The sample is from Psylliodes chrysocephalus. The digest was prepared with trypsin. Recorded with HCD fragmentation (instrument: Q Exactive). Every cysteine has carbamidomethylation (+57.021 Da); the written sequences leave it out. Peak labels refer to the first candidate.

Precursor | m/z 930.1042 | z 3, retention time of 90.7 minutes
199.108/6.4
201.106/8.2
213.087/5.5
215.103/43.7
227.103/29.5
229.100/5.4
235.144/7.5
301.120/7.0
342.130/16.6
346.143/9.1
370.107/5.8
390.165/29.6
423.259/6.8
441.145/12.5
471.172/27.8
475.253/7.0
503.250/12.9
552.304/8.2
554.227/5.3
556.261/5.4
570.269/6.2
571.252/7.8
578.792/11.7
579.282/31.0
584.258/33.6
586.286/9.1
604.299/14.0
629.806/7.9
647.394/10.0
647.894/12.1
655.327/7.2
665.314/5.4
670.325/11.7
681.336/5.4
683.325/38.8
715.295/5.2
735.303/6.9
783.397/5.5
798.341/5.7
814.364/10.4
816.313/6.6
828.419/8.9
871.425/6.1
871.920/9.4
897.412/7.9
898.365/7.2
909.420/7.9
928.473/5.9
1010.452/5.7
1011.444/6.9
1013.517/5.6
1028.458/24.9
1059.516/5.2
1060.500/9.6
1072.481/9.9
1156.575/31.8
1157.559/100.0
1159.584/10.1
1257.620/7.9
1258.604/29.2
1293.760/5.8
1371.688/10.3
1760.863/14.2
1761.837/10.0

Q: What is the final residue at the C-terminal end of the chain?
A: Lysine, written K.

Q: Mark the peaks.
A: y3 +YLK = 423.26, y4 +E = 552.30, y5 +Q(deam) = 681.34, y6 +F = 828.42, y8 +MT = 1060.50, y9 +P = 1157.56, y9++ = 579.28, y10 +T = 1258.60, y10++ = 629.81, y11 +L = 1371.69, y14 +PEY = 1760.86, b2 +DV = 215.10, b3 +M = 346.14, b7 = 816.31, b9 +IV = 1028.46, y9-H2O++ = 570.27, y14-H2O++ = 871.92, b9-H2O = 1010.45, int PDE = 342.13, int PEY = 390.17, int PDEE = 471.17, int YLTP = 475.25, int PEYL = 503.25, int PDEEI = 584.26, int PEYLT = 604.30, int PDEEIV = 683.33, int PMTFQ(deam)E = 735.30

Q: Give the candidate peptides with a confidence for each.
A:
#1 DVMPDEEIVPEYLTPMTFQ(deam)EYLK [98%]

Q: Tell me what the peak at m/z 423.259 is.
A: The ion y3 gives the peak at m/z 423.259; it corresponds to the last 3 residues (YLK), charge 1+.

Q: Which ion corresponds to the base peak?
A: What appears at m/z 1157.559 is y9, namely the last 9 residues (PMTFQEYLK), charge 1+.